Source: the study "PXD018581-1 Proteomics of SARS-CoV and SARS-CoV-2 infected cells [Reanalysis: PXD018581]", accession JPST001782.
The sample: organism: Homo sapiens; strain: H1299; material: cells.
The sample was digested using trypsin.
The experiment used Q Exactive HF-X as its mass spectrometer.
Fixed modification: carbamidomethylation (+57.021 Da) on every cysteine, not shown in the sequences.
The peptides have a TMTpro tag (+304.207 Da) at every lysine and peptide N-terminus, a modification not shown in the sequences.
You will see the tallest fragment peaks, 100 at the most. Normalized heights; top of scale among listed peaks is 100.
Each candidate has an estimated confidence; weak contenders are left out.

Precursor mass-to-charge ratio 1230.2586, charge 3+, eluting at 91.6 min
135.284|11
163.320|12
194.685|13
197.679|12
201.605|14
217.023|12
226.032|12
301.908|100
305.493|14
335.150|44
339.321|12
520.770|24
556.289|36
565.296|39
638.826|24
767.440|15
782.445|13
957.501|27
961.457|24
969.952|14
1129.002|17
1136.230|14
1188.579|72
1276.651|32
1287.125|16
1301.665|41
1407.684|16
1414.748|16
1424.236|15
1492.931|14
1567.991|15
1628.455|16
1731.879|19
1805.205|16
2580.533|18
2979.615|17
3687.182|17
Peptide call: GHTELDTAFMYSDGQSETILGGLGLGLGGGDCR [highly likely]
Molecular formula: C150[13C]7H247N41[15N]2O55S2 | Error: +1.9 ppm | Share of listed intensity explained: 51% | Bonds covered: 10 of 32 | Neutral mass: 3687.754 Da | Order not fixed by the main ion series: G1-D6, T7-A8, Y11-Q15, S16-T18, G21-L23, G24-D31, C32-R33
Peaks accounted for: 335.15 (y2) | 520.77 (b7-H2O²⁺) | 556.29 (b8-H2O²⁺) | 565.30 (b8²⁺) | 638.83 (b9²⁺) | 957.50 (b6) | 961.46 (y10) | 1129.00 (b18-H2O²⁺) | 1188.58 (y13) | 1276.65 (b9) | 1301.67 (y14) | 1407.68 (b10) | 1414.75 (y15) | 1731.88 (y18)